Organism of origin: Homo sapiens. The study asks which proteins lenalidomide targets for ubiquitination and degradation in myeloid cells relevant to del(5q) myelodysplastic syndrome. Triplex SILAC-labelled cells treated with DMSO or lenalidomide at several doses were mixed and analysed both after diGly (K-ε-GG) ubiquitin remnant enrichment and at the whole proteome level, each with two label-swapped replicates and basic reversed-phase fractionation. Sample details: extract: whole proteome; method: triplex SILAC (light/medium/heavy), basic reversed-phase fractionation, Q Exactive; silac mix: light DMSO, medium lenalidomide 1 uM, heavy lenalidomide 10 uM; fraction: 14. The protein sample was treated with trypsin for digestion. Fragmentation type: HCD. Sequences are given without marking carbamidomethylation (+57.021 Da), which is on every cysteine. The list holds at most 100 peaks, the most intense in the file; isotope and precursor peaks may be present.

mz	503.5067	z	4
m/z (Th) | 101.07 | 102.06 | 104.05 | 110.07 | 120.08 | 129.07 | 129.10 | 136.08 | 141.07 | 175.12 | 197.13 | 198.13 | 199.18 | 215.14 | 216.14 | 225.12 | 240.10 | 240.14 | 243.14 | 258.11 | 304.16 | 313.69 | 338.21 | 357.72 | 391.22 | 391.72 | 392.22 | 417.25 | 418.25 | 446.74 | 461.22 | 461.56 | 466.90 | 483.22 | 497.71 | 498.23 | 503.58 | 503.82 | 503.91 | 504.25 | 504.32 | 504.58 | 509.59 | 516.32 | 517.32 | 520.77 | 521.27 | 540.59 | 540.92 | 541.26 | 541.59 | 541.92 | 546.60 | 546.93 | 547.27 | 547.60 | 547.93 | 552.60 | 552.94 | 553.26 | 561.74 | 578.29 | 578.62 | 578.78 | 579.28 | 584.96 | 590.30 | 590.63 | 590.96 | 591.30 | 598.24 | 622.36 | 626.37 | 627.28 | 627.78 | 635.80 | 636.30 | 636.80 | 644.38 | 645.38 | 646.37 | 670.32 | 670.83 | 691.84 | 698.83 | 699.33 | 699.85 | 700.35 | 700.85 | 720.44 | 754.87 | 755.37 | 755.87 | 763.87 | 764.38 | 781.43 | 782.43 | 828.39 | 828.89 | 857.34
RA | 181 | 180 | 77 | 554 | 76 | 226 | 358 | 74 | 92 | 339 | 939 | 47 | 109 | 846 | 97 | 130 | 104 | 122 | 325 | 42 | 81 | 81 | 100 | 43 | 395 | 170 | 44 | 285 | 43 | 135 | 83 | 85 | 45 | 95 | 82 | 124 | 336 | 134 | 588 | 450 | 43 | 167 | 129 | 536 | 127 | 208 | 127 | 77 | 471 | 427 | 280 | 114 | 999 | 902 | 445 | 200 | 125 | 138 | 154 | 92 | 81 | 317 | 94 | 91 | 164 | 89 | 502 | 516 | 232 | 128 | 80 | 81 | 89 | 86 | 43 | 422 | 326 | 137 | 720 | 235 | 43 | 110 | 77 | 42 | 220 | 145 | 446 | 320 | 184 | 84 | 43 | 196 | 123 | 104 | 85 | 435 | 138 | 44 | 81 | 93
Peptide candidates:
1) ELLEQKDDMQHQVLER	near certain
Modified residues: none; Molecular formula: C84H139N25O30S; Mass error: +6.8 ppm; Protein match: Dedicator of cytokinesis protein 2 (DOCK2, Q92608); Location: 867-882; Residues whose order the peaks leave open: E1-L2, M9-Q10
Annotation: 215.14: a2, 644.38: y5, 110.07: H immonium, 516.32: y4, 590.63: y14^3 M+1, 590.30: y14^3, 699.85: y11^2, 781.43: y6, 635.80: y10^2, 391.22: y6^2, 175.12: y1, 636.30: y10^2 M+1, 243.14: b2, 700.35: y11^2 M+1, 578.29: y9^2, 417.25: y3, 645.38: y5 M+1, 590.96: y14^3 M+2, 520.77: y8^2, 700.85: y11^2 M+2, 101.07: Q immonium, 102.06: a1, 391.72: y6^2 M+1, 552.94: y13^3 M+1, 782.43: y6 M+1, 552.60: y13^3, 636.80: y10^2 M+2, 446.74: y7-NH3^2, 225.12: b2-H2O, 509.59: y12^3, 591.30: y14^3 M+3, 517.32: y4 M+1, 240.10: int EQ-H2O, 763.87: y12^2, 338.21: b3-H2O, 216.14: a2 M+1, 578.78: y9^2 M+1, 626.37: y5-H2O, 627.28: y10-NH3^2, 828.89: y13^2 M+1, 304.16: y2, 313.69: y5-H2O^2, 104.05: M immonium, 466.90: y11^3, 392.22: y6^2 M+2, 828.39: y13^2, 754.87: y12-H2O^2, 627.78: y10-NH3^2 M+1, 418.25: y3 M+1, 258.11: int EQ